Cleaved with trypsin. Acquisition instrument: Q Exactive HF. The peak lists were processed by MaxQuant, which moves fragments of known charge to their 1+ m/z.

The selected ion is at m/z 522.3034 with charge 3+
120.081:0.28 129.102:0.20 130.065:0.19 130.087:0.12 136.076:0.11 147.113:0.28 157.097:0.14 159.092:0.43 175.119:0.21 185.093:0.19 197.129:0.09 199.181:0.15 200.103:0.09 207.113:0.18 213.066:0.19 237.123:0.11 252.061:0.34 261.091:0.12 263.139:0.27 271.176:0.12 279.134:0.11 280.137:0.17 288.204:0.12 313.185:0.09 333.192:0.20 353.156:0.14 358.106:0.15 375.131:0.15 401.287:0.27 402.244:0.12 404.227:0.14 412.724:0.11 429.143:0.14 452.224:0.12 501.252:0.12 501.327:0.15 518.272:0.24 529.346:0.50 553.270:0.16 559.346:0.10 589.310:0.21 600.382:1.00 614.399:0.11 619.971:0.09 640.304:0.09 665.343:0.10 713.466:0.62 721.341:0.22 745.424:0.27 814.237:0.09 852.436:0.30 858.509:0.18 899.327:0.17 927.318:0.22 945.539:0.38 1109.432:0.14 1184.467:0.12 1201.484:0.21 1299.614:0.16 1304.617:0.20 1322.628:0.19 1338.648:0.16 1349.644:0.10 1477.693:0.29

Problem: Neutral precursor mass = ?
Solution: Evaluating 3 × (m/z − 1.00728) gives 1563.888 Da.

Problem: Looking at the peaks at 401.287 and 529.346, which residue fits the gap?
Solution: Delta = 128.059; match: glutamine (Q) (residue mass 128.059).

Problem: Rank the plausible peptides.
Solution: TNHVTWLLAQIIR
Assignment confidence: secure

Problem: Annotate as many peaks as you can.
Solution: 175.119 = y1; 288.204 = y2; 401.287 = y3; 529.346 = y4; 600.382 = y5; 713.466 = y6; 353.156 = b3; 452.224 = b4; 553.270 = b5; 852.436 = b7; 271.176 = y2-NH3; 721.341 = b6-H2O; 313.185 = internal LAQ; 159.092 = immonium W

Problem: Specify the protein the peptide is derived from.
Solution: Mediator of RNA polymerase II transcription subunit 23 (MED23, F4I4P3), residues 542 to 554 (shared; other genes: 3).

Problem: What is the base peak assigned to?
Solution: m/z 600.382 is identified as y5, representing the last 5 residues (AQIIR), charge 1+.